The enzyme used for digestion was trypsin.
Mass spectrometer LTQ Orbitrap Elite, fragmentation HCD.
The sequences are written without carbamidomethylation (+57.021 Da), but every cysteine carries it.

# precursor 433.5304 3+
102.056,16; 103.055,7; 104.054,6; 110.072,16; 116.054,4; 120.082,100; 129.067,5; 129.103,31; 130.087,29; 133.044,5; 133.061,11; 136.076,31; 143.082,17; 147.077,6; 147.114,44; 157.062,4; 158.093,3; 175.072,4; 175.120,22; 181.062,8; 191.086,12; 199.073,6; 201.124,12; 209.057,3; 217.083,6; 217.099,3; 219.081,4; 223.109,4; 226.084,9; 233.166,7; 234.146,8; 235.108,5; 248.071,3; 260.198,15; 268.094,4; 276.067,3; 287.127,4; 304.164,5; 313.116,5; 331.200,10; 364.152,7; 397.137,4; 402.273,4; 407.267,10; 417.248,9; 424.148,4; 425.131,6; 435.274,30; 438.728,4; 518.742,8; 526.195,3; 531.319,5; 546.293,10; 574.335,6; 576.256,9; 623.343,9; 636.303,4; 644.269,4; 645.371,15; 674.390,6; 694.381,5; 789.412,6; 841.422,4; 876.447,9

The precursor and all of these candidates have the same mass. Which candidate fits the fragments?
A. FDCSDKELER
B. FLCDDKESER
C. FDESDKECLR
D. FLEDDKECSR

A.

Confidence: high
Assignments:
102.06	Imm-E
120.08	Imm-F
133.04	Imm-C(cam)
158.09	y1-NH3
175.12	y1
235.11	a2
304.16	y2
417.25	y3
438.73	y7^2
518.74	y8^2
546.29	y4
576.26	y9^2
674.39	y5
789.41	y6
876.45	y7